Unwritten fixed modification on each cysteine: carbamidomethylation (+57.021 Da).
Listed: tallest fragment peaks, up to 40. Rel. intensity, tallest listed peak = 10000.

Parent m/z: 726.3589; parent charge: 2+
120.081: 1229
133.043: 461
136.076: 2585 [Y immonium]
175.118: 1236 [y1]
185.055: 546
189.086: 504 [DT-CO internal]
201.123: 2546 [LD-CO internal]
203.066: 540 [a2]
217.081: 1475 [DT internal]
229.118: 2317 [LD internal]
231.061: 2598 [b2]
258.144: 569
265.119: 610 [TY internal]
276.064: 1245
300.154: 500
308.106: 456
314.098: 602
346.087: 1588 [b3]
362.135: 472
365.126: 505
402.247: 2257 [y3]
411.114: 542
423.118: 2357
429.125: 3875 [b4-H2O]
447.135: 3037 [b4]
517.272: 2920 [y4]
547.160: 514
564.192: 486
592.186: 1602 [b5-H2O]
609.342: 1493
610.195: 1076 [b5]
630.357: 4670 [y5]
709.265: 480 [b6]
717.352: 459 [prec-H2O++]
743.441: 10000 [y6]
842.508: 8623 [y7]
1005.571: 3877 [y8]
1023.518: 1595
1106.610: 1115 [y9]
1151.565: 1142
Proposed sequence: DDDTYVILDNLR [highly likely]
PTMs: none
Theoretical neutral mass: 1450.6940 Da
Explained intensity: 80%
Bonds covered: 9 of 11
Precursor neutral mass: 1450.703 Da
Order taken from the database: N10-L11

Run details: The sample was taken from Homo sapiens. Peptides were fragmented with HCD.